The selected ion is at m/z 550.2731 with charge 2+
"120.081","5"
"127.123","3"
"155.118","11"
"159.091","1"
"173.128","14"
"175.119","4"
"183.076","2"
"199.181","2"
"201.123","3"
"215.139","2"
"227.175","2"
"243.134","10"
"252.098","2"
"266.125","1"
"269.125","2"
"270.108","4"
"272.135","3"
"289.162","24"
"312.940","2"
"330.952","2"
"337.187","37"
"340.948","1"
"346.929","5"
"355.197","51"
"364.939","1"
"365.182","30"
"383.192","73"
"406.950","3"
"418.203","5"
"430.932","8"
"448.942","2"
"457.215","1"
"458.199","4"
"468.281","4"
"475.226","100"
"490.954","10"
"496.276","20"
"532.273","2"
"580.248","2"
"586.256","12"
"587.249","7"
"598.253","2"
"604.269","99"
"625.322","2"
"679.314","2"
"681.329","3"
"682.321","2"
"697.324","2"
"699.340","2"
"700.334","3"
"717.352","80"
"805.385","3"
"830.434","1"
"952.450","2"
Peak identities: 175.119: y1; 289.162: y2; 418.203: y3; 475.226: y4; 604.269: y5; 717.352: y6; 830.434: y7; 183.076: b2; 270.108: b3; 383.192: b4; 496.276: b5; 625.322: b6; 272.135: y2-NH3; 457.215: y4-H2O; 458.199: y4-NH3; 586.256: y5-H2O; 699.340: y6-H2O; 252.098: b3-H2O; 365.182: b4-H2O; 355.197: a4; 468.281: a5; 173.128: int. SI-CO; 199.181: int. IL-CO; 201.123: int. SI; 215.139: int. LE-CO; 227.175: int. IL; 243.134: int. LE
Likeliest peptide: [Gln->pyro-Glu]-QASILEGENR (near certain, 99%)
Modifications: cyclisation to pyroglutamate on the N-terminus
Chemical formula: C45H74N14O18
Theoretical neutral mass: 1098.5306 Da
Bond coverage: 8 of 9
Protein: Coiled-coil domain-containing protein 33 (CCDC33, Q8N5R6)
Location: 655-664
Organism: Homo sapiens
Observed mass: 1098.532 Da
Residues the ladder does not order: Q1-A2

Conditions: The sample is from Homo sapiens. The protease here was trypsin. Fragmented by HCD.